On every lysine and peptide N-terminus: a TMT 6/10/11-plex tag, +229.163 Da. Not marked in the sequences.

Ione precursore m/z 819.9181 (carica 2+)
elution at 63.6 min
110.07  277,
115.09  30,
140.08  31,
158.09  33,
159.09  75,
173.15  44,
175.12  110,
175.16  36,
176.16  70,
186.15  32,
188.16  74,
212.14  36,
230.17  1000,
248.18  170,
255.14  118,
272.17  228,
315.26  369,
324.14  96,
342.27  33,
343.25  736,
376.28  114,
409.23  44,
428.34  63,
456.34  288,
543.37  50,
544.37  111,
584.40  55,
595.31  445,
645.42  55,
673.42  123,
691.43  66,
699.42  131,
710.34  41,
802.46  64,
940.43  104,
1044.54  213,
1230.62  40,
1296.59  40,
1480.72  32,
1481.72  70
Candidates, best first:
- LIQDTEDWHPR, 0.99
PTMs: only the fixed ones; Chemical formula: C70[13C]4H112N19[15N]O22; Monoisotopic mass: 1637.8365 Da; Backbone bonds with an ion: 9 of 10; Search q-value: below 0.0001; Protein match: PDZ and LIM domain 5 (PDLIM5, A0A5F5PHG7); Residues the ladder does not order: T5-E6
Ion assignments:
* 110.07 = imm(H)
* 158.09 = y1-17
* 159.09 = imm(W)
* 175.12 = y1
* 230.17 = intact tag
* 255.14 = y2-17
* 272.17 = y2
* 315.26 = a1
* 324.14 = int WH
* 343.25 = b1
* 409.23 = y3
* 428.34 = a2
* 456.34 = b2
* 584.40 = b3
* 595.31 = y4
* 699.42 = b4
* 710.34 = y5
* 940.43 = y7
* 1044.54 = b7
* 1230.62 = b8
* 1296.59 = y10

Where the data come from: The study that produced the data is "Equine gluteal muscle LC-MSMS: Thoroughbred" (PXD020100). The material is from Equus caballus. The study asks which muscle proteins and pathways underlie susceptibility to recurrent exertional rhabdomyolysis in Thoroughbred racehorses. Gluteus medius biopsies from race-trained mares taken after exercise were compared between healthy controls and RER-susceptible horses (between episodes) by TMT-labelled quantitative proteomics; dantrolene-treated susceptible horses were studied by RNA-seq. The single deposited run is a merged TMT11 multiplex containing all samples. Peptides were generated by digestion with trypsin. The peptides were measured on Q Exactive HF.